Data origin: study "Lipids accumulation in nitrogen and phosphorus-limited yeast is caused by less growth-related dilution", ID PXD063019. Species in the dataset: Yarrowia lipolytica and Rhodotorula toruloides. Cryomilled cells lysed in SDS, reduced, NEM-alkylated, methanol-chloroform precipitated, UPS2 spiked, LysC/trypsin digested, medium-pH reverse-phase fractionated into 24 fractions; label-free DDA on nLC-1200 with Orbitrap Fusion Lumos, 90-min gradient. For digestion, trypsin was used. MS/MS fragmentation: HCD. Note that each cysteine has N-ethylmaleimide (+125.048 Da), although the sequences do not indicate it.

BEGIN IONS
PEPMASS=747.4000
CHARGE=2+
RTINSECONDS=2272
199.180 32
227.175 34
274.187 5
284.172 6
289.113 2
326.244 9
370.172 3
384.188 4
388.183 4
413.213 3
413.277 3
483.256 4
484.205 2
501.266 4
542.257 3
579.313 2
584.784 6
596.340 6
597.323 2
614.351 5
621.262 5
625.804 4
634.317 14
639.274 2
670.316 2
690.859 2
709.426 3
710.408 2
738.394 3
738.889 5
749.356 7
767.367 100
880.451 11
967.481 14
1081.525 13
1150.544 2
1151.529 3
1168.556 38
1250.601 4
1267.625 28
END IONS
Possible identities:
- LIVSNSIPQEEHK (firm, 99%)
Mods: none; Elemental formula: C65H108N18O22; Calculated mass: 1492.7886 Da; Error: -2.1 ppm; Cleavages seen: 11 of 12; Measured neutral mass: 1492.785 Da
Annotated peaks: 199.180 a2; 227.175 b2; 284.172 y2; 289.113 internal-SNS; 326.244 b3; 384.188 y6^2; 388.183 internal-VSNS; 413.213 y3; 413.277 b4; 484.205 internal-PQEE; 542.257 y4; 584.784 y10^2; 596.340 b6-H2O; 597.323 b6-NH3; 614.351 b6; 621.262 internal-PQEEH; 625.804 y11-NH3^2; 634.317 y11^2; 670.316 y5; 690.859 y12^2; 709.426 b7-H2O; 710.408 b7-NH3; 738.394 prec-H2O^2; 738.889 prec-NH3^2; 749.356 y6-H2O; 767.367 y6; 880.451 y7; 967.481 y8; 1081.525 y9; 1150.544 y10-H2O; 1151.529 y10-NH3; 1168.556 y10; 1250.601 y11-NH3; 1267.625 y11